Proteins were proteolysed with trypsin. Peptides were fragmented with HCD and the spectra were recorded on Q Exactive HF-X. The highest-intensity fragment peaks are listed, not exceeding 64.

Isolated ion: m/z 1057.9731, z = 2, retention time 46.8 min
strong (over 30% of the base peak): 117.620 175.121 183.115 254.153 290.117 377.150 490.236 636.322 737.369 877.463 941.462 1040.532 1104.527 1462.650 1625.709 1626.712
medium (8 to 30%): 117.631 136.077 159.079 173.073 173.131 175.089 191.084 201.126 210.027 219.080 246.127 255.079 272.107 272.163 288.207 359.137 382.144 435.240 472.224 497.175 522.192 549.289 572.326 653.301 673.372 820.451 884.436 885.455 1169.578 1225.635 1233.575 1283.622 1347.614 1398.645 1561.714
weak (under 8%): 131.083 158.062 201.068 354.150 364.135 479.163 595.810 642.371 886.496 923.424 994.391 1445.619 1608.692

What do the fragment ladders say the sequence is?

Precursor (2+) at m/z 1057.9731: neutral mass 2113.932 Da.

Stepping through the y ions from the C-terminus, beginning from water plus a proton (19.018):
y1 175.121: +156.103 = R
y2 288.207: +113.086 = L/I
y3 435.240: +147.033 = M(+15.99)
y4 549.289: +114.049 = N
y5 636.322: +87.033 = S
y6 737.369: +101.047 = T
y7 884.436: +147.067 = F
y8 941.462: +57.026 = G
y9 1104.527: +163.065 = Y
y10 1233.575: +129.048 = E
y11 1347.614: +114.039 = N
y12 1462.650: +115.036 = D
y13 1625.709: +163.059 = Y
Whole peptide (MH+) minus the last y ion: 489.23 = a stretch of undetermined residues

In the b series, reading runs from the N-terminus and begins at a proton (1.007):
b2 201.126: +200.119 = a gap that may be L/I + S, or T + V (this step gives no order)
b3 272.163: +71.037 = A
b? 490.236: +218.073 = a gap that may be A + M(+15.99), or M + S (this step gives no order)
b? 653.301: +163.065 = Y

Result: [200.119 Da]A[218.073 Da]YDNEYGFTSNM(ox)LR, incomplete where a mass is shown. Any L could be I.

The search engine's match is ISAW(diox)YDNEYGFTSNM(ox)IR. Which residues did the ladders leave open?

Gap 200.119 -> IS (200.116)
Gap 218.073 -> W(diox) (218.069)
Calculated mass 2113.905 Da; observed 2113.932 Da.

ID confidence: 0.90
Interpreted peaks:
- internal SA-CO, 131.083
- imm. Y, 136.077
- internal SA, 159.079
- a2, 173.131
- y1, 175.121
- b2-H2O, 183.115
- b2, 201.126
- b3-H2O, 254.153
- b3, 272.163
- y2, 288.207
- internal AW(diox), 290.117
- internal W(diox)Y-CO, 354.150
- internal SAW(diox)-H2O, 359.137
- internal SAW(diox), 377.150
- internal W(diox)Y, 382.144
- y3, 435.240
- b4-H2O, 472.224
- b4, 490.236
- internal W(diox)YD, 497.175
- internal YDNE, 522.192
- y4, 549.289
- y5, 636.322
- b5, 653.301
- y6-CH4SO, 673.372
- y6, 737.369
- y8-CH4SO, 877.463
- y7, 884.436
- y8, 941.462
- b8-NH3, 994.391
- y9-CH4SO, 1040.532
- y9, 1104.527
- y10-CH4SO, 1169.578
- y10, 1233.575
- y11-CH4SO, 1283.622
- y11, 1347.614
- y12-CH4SO, 1398.645
- y12-NH3, 1445.619
- y12, 1462.650
- y13-CH4SO, 1561.714
- y13-NH3, 1608.692
- y13, 1625.709
- y13 isotope, 1626.712